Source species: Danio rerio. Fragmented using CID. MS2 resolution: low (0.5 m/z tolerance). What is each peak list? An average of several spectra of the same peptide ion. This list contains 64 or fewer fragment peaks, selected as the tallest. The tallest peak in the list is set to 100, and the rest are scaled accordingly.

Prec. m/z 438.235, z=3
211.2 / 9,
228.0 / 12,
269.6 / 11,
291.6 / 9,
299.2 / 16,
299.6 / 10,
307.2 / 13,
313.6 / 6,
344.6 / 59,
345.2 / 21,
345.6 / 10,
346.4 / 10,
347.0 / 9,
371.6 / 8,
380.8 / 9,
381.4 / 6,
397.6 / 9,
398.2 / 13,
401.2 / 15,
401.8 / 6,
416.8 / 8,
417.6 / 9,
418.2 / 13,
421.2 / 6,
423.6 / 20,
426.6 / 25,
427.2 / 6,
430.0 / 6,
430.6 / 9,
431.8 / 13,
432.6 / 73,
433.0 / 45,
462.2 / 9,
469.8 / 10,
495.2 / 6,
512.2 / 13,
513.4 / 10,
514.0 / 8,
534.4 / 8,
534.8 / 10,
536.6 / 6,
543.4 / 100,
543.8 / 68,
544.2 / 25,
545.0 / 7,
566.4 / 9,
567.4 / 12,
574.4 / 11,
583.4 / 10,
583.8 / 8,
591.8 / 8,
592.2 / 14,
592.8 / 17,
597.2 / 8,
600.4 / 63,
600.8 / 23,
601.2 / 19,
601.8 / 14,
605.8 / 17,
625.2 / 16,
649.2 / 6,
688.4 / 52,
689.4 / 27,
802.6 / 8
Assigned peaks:
m/z 462.2: y4
m/z 688.4: y6
m/z 344.6: y6^2+
m/z 401.2: y7^2+
m/z 469.8: y8^2+
m/z 543.4: y9^2+
m/z 600.4: y10^2+
m/z 228.0: b2
m/z 512.2: b4
m/z 625.2: b5
m/z 583.8: b10^2+
m/z 495.2: b4-NH3
m/z 432.6: parent-H2O^3+
m/z 689.4: y6 M+1
Candidate: LNFHIPEDTVK
How sure: 0.99
Intensity explained: 41%; Cleavages seen: 7 of 10; Stretches of unproven order: P6-E7, D8-V10